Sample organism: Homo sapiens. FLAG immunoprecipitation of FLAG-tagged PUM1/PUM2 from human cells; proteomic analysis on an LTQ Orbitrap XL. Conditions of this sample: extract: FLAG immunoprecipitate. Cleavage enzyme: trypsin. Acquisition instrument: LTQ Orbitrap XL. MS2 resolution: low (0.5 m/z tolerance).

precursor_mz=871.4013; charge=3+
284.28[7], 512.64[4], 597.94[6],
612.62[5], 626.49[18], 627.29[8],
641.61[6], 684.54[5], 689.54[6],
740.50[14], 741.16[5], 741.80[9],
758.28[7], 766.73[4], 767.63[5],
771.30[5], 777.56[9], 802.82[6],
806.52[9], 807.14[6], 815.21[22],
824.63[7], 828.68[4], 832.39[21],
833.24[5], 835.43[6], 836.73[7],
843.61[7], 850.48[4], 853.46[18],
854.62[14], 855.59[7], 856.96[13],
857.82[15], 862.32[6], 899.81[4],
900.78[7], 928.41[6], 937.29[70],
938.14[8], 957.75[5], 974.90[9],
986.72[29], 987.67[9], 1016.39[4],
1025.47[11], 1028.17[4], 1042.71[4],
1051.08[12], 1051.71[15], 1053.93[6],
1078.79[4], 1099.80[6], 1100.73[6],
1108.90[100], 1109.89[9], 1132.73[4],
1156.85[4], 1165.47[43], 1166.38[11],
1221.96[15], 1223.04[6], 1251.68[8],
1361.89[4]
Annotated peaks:
ion	m/z
b3	284.28
y10(2+)	597.94
y11(2+)	626.49
b7	740.50
y13(2+)	741.16
y14(2+)	806.52
y15(2+)	856.96
y16(2+)	937.29
y17(2+)	986.72
y18(2+)	1051.08
y19(2+)	1108.90
b10	1132.73
y20(2+)	1165.47
y21(2+)	1221.96
y11	1251.68
Potential peptides:
- AVLIDEVC(+57.02)TMNDGPHSALYTMM(+15.99)K, 50%
- AVLIDEVC(+57.02)TMNDGPHSALYTM(+15.99)MK, 50%
The peaks do not settle the modification site.
Source protein: Pumilio homolog 1 (PUM1, Q14671); Residues: 1095-1117; Measured neutral mass: 2611.182 Da